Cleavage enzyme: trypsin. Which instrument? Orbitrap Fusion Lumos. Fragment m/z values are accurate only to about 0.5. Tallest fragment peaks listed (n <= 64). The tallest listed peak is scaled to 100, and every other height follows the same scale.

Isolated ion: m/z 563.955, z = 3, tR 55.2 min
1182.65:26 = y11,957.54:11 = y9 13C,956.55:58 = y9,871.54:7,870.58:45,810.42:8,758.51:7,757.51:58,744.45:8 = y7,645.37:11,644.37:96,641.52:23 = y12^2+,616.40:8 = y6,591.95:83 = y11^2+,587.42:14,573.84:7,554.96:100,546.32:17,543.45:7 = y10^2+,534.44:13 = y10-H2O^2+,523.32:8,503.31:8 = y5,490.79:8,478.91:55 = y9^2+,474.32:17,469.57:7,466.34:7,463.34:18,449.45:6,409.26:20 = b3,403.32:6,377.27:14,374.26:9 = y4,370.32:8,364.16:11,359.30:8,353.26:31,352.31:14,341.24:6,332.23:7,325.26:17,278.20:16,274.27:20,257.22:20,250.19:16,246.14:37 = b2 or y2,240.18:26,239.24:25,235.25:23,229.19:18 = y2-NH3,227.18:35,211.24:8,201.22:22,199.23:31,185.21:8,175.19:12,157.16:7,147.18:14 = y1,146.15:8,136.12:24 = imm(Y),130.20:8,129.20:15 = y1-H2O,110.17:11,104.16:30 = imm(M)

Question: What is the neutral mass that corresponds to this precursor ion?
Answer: 1688.843 Da; that is (m/z − 1.00728) times 3.

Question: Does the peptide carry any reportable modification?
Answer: Negative.

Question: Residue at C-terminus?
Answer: K, lysine.

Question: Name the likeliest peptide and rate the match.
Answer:
1. MNYVPEPDKIEAGVK: 98%

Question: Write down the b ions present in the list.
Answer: b3.